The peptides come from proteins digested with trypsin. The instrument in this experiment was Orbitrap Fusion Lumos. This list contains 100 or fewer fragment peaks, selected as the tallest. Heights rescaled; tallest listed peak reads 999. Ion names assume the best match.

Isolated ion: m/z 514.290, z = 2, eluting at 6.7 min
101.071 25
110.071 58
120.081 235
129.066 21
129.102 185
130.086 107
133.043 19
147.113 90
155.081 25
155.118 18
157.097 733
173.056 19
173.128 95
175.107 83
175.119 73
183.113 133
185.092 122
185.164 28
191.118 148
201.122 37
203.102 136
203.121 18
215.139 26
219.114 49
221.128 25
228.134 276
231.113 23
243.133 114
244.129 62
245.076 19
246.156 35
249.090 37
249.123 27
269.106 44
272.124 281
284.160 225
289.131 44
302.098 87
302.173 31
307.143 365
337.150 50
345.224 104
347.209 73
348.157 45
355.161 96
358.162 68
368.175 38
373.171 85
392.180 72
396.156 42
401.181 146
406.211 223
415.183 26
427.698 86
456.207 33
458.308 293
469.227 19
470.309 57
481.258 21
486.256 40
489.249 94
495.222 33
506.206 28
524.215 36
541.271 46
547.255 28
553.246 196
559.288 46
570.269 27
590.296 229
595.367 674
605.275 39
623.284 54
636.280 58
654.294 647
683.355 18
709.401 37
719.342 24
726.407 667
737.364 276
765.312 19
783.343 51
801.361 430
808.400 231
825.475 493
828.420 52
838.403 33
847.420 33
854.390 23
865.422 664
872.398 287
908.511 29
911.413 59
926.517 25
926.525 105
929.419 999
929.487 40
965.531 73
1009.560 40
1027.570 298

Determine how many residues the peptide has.
Peptide length = 9 residues.

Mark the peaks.
175.119 → y1 +R
246.156 → y2 +A
345.224 → y3 +V
458.308 → y4 +L
595.367 → y5 +H
726.407 → y6 +M
825.475 → y7 +V
926.525 → y8 +T
203.102 → b2 +TT
302.173 → b3 +V
570.269 → b5 +MH
683.355 → b6 +L
908.511 → y8-H2O
185.092 → b2-H2O
284.160 → b3-H2O
175.107 → a2
1027.570 → precursor
368.175 → internal VMH
481.258 → internal VMHL
110.071 → immonium H

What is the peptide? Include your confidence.
1. TTVMHLVAR [secure]

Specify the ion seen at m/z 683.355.
The ion b6 accounts for m/z 683.355: the first 6 residues (TTVMHL), charge 1+.

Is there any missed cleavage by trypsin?
Zero.

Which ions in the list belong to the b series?
b2, b3, b5 and b6.